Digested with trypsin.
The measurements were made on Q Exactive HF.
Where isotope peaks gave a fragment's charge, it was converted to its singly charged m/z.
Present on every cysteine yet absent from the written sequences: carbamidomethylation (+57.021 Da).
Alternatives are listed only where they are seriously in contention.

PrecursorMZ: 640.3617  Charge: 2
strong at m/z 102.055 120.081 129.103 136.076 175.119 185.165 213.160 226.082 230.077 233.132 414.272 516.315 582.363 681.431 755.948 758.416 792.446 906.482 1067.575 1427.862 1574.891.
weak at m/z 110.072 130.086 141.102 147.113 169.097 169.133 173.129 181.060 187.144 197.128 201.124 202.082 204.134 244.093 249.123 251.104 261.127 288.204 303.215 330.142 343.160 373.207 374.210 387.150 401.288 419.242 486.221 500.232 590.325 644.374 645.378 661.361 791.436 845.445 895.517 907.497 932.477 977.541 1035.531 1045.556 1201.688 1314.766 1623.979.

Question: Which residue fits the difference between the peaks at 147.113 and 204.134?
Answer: A residue mass of 57.021, that of glycine (G), matches the observed gap of 57.021.

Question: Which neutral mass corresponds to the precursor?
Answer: 1278.709 Da, calculated as (m/z − 1.00728) × 2.

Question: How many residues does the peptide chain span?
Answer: A total of 13 residues.

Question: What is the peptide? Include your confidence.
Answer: {"VIGDDVVPAPLGK": "90%"}

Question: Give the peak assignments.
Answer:
- y6, 582.363
- a2, 185.165
- y11, 1067.575
- y4, 414.272
- b2, 213.160
- y1-18, 129.103
- y7, 681.431
- y1, 147.113
- int. GDDV, 387.150
- y2, 204.134
- y1-17, 130.086
- b5, 500.232

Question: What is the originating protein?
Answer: VASt domain-containing protein (SMACR_07066, A0A8S8ZG04), residues 865 to 877.

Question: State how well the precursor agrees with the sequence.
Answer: Theory gives m/z 640.3665; the error is then -7.4 ppm.

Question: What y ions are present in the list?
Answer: y1, y2, y4, y6, y7 and y11.

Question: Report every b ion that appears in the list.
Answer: b2 and b5.